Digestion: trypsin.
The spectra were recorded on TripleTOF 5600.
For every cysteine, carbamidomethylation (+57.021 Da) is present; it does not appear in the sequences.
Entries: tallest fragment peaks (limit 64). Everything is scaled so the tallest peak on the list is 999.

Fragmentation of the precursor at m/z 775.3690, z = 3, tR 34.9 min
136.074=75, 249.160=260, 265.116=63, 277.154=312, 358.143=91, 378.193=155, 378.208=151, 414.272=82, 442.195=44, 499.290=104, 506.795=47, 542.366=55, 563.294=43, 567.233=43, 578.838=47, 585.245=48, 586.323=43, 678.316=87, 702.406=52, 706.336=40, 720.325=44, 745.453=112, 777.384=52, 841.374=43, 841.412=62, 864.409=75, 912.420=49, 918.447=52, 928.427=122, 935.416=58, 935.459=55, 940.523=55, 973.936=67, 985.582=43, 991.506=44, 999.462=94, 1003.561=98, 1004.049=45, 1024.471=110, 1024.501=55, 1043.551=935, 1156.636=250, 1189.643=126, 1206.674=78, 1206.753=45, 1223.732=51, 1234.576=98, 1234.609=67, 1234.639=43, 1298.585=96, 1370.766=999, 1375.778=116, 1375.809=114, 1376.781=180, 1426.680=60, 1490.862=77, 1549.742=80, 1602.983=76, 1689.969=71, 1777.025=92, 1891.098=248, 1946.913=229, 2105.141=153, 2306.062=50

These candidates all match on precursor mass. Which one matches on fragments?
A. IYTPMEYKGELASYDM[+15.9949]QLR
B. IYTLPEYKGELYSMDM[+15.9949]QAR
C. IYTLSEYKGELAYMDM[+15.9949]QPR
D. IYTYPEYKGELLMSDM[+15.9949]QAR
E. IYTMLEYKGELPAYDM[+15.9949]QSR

A, that is, IYTPMEYKGELASYDM[+15.9949]QLR. Count of matched b and y ions: 12 for A, 5 for B, 5 for C, 5 for D and 5 for E.

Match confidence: very high, 99%
Peak assignments: 277.154 -> b2, 249.160 -> a2, 1946.913 -> y16, 378.208 -> b3, 928.427 -> y7, 1024.471 -> y17(2+), 1298.585 -> y11, 999.462 -> y8, 358.143 -> int. PME, 678.316 -> y5, 136.074 -> imm(Y), 973.936 -> y16(2+), 1426.680 -> y12, 935.459 -> y8-CH4SO, 777.384 -> y6-CH4SO, 841.374 -> y6, 563.294 -> y4